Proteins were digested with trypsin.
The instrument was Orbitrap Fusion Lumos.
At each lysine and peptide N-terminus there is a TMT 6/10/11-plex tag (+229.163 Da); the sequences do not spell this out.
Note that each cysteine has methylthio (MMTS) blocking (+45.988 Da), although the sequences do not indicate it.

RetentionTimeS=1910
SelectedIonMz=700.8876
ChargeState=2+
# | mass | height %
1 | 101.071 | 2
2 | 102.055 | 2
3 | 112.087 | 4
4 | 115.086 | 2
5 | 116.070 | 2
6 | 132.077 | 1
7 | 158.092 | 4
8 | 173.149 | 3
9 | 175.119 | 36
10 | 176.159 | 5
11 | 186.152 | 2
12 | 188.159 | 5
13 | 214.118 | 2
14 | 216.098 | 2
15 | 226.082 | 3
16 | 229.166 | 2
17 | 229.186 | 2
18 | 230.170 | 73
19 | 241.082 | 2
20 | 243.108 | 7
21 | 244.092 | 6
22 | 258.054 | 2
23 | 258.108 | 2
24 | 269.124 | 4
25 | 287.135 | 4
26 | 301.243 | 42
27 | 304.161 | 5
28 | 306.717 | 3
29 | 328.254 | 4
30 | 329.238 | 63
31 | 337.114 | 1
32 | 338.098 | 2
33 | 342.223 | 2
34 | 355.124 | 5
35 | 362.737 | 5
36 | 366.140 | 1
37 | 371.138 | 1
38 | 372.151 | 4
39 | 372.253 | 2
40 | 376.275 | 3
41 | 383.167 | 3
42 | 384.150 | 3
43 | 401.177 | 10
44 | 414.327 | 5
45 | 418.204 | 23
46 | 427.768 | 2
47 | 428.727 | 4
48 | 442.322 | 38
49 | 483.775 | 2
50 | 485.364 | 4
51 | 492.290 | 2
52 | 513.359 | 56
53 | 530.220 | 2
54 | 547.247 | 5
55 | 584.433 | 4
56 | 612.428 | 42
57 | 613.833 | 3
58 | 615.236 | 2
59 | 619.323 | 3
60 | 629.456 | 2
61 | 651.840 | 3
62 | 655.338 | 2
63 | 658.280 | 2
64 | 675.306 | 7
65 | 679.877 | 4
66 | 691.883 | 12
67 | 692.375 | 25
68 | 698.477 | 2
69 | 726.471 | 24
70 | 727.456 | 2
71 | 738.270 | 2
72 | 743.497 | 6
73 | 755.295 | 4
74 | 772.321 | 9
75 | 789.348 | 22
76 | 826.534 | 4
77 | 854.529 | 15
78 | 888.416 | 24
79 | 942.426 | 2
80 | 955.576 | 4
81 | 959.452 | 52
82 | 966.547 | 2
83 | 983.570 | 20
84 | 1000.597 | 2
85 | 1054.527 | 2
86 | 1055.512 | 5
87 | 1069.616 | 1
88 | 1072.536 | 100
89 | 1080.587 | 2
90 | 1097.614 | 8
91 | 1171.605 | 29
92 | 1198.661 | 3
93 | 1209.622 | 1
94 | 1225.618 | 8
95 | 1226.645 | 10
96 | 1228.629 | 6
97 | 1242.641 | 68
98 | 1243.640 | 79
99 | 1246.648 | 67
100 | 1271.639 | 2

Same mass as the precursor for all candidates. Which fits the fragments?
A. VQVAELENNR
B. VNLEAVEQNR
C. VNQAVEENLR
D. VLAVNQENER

Best fit: D
Matched b and y ions by option: 4 for A, 4 for B, 4 for C and 18 for D.

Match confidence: 99%
Identified fragments:
1072.536: y9
230.170: whole tag
329.238: b1
513.359: b3
959.452: y8
301.243: a1
612.428: b4
442.322: b2
175.119: y1
692.375: precursor-NH3++
888.416: y7
726.471: b5
418.204: y3
789.348: y6
983.570: b7
854.529: b6
691.883: precursor-H2O++
1226.645: b9
401.177: y3-NH3
772.321: y6-NH3
1097.614: b8
675.306: y5
243.108: NQ internal
244.092: EN internal
414.327: a2
304.161: y2
1055.512: y9-NH3
547.247: y4
287.135: y2-NH3
158.092: y1-NH3
372.151: NQE internal
955.576: a7
584.433: a4
826.534: a6
112.087: Imm-R-NH3
485.364: a3
226.082: EN-H2O internal
1198.661: a9
102.055: Imm-E
101.071: Imm-Q
942.426: y8-NH3
966.547: b7-NH3
698.477: a5
658.280: y5-NH3
258.108: QE internal
1054.527: y9-H2O
1080.587: b8-NH3
530.220: y4-NH3
214.118: VN internal
216.098: EN-CO internal
1069.616: a8
1209.622: b9-NH3